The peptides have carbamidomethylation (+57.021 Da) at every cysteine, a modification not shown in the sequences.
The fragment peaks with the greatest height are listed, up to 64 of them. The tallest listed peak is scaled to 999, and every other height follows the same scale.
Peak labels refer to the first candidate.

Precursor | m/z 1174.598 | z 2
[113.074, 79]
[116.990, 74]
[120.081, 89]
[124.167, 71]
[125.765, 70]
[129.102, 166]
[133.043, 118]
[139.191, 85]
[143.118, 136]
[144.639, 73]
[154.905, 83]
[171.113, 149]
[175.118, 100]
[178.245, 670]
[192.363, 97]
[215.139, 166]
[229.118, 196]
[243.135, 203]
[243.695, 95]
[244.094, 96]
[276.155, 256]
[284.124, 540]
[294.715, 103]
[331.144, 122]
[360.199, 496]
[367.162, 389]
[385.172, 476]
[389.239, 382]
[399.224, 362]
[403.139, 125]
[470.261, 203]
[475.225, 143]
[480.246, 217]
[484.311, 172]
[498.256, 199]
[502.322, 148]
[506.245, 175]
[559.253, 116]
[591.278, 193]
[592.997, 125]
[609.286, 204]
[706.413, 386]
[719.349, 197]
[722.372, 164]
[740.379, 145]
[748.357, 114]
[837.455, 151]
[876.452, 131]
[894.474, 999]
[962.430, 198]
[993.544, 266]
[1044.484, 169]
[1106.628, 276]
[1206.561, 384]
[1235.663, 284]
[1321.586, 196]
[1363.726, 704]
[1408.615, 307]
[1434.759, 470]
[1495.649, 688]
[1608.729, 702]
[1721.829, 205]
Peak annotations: y2 +EK at 276.155, y3 +I at 389.239, y4 +I at 502.322, y6 +GF at 706.413, y7 +M at 837.455, y8 +G at 894.474, y9 +V at 993.544, y10 +L at 1106.628, y11 +E at 1235.663, y13 +GA at 1363.726, y14 +A at 1434.759, b2 +GI at 171.113, b4 +ID at 399.224, y1-H2O at 129.102, y4-H2O at 484.311, a2 at 143.118, internal CNQ at 403.139, Imm-F at 120.081, Imm-C(cam) at 133.043
Proposed peptide: GIIDLCNQAGAELVGMGFIIEK
P(correct): 0.99
Modified residues: only the fixed ones | Elemental formula: C103H170N26O32S2 | Explained intensity: 37% | Cleavages seen: 13 of 21 | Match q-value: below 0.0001 | From protein: Xanthine phosphoribosyltransferase (xpt, A0AAJ3RSP1) | Measured neutral mass: 2347.181 Da
Apparently also in the isolation window: ELPADTIISSDMINELMDANR (2+, m/z 1174.56): y1 at 175.118, b2 at 243.135, y3 at 360.199, y4 at 475.225, y6 at 719.349, b7 at 740.379, y8 at 962.430, y10 at 1206.561, y11 at 1321.586, y12 at 1408.615, y13 at 1495.649, y14 at 1608.729, y15 at 1721.829

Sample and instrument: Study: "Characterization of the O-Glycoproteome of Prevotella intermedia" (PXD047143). Sample: Prevotella intermedia ATCC 25611 = DSM 20706. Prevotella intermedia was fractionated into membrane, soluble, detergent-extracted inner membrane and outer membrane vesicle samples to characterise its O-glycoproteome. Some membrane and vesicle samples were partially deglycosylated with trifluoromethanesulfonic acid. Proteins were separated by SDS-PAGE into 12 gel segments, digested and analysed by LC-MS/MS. The protein sample was treated with trypsin for digestion. Analysis was carried out on Orbitrap Fusion Lumos.